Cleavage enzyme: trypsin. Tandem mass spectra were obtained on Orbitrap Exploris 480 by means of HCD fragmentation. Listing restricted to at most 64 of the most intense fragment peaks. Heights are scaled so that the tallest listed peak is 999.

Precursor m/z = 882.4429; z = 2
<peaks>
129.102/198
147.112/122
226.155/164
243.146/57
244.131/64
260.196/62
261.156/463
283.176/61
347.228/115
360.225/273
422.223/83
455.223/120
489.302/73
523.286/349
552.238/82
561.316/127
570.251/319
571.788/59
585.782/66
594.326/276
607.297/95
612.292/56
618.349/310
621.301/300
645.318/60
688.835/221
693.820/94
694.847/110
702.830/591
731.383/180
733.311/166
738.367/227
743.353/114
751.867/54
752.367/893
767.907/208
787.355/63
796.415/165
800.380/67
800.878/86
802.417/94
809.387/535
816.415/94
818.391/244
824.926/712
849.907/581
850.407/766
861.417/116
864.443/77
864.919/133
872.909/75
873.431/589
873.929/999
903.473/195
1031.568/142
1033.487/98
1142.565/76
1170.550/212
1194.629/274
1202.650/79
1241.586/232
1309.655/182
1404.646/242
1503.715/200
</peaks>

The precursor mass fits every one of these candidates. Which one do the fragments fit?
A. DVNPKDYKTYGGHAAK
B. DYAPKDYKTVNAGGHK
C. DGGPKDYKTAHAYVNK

C (DGGPKDYKTAHAYVNK). Matching b and y ions: 3 for A, 3 for B and 28 for C.

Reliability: 0.99
Ions assigned: precursor-NH3++ 873.929; b14++ 752.367; y15++ 824.926; b13++ 702.830; precursor-H2O++ 873.431; b15++ 809.387; y2 261.156; y4 523.286; b6 570.251; b12++ 621.301; y5 594.326; y10 1194.629; y3 360.225; b13 1404.646; b12 1241.586; b11 1170.550; y13++ 767.907; b14 1503.715; y1-H2O 129.102; y8 903.473; y11 1309.655; y6 731.383; b7 733.311; y14++ 796.415; int(PK) 226.155; y9 1031.568; y1 147.112; b5 455.223; b8 861.417; b14-H2O++ 743.353; b10 1033.487; b13-H2O++ 693.820; y7 802.417; y15-NH3++ 816.415; b15-NH3++ 800.878; b6-H2O 552.238; a11 1142.565; b15-H2O++ 800.380; b11++ 585.782; y2-NH3 244.131; int(GPK) 283.176; y2-H2O 243.146; b12-H2O++ 612.292